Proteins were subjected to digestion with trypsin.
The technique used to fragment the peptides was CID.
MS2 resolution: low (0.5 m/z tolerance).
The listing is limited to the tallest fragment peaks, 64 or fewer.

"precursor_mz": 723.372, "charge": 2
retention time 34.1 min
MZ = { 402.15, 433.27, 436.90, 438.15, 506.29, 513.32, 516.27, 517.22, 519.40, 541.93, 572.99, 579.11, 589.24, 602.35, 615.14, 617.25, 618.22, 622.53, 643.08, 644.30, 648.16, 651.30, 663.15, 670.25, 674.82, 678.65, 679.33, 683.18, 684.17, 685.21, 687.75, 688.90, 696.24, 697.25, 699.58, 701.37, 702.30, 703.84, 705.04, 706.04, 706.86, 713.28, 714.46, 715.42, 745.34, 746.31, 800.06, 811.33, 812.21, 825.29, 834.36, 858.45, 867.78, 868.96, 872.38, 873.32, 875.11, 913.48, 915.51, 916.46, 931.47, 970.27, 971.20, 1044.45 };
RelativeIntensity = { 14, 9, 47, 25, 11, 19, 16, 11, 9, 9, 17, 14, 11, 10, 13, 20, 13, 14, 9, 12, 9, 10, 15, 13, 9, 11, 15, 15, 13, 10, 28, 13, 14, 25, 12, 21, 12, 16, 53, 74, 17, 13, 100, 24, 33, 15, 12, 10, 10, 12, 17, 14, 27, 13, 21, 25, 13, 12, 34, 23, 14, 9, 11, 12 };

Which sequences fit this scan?
  NSSLEGLQTNVQR, almost certain

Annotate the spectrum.
ion	m/z
b4 or y3	402.15
y4	516.27
y5	617.25
b7	701.37
b7 isotope	702.30
precursor-H2O^2	714.46
y6	745.34
y6 isotope	746.31
b8-H2O	811.33
y7	858.45
y8	915.51
y8 isotope	916.46
b10 or y9	1044.45

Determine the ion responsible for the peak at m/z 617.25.
m/z 617.25 is identified as y5, representing the last 5 residues (TNVQR), charge 1+.

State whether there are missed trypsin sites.
There are none.

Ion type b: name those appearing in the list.
b7.

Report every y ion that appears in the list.
y4, y5, y6, y7 and y8.